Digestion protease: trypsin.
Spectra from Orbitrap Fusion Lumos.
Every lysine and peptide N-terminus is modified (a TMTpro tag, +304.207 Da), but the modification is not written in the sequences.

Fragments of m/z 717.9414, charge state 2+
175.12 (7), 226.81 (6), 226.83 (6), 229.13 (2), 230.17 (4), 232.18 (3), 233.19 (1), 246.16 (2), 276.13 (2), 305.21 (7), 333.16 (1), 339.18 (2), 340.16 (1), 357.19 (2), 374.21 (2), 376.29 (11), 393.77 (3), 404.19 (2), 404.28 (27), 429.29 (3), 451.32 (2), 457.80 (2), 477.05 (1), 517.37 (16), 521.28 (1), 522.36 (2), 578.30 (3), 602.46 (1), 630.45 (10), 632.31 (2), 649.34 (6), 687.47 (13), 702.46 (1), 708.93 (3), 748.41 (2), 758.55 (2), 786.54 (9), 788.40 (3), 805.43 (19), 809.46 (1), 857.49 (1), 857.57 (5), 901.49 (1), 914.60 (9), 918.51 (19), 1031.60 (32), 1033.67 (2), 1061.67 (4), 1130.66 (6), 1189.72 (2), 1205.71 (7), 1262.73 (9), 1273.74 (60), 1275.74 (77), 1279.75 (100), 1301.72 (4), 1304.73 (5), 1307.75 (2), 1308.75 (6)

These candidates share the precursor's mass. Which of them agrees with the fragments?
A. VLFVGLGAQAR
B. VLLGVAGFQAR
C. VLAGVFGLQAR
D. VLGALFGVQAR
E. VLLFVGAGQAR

B (VLLGVAGFQAR).

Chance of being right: 0.99
Assigned peaks: 175.12 -> y1, 229.13 -> y2-NH3, 246.16 -> y2, 276.13 -> internal AGF, 305.21 -> whole tag, 333.16 -> internal GFQ, 357.19 -> y3-NH3, 374.21 -> y3, 376.29 -> a1, 404.19 -> internal AGFQ, 404.28 -> b1, 517.37 -> b2, 521.28 -> y4, 578.30 -> y5, 602.46 -> a3, 630.45 -> b3, 632.31 -> y6-NH3, 649.34 -> y6, 687.47 -> b4, 708.93 -> precursor-H2O++, 748.41 -> y7, 758.55 -> a5, 786.54 -> b5, 788.40 -> y8-NH3, 805.43 -> y8, 857.57 -> b6, 901.49 -> y9-NH3, 914.60 -> b7, 918.51 -> y9, 1031.60 -> y10, 1033.67 -> a8, 1061.67 -> b8, 1189.72 -> b9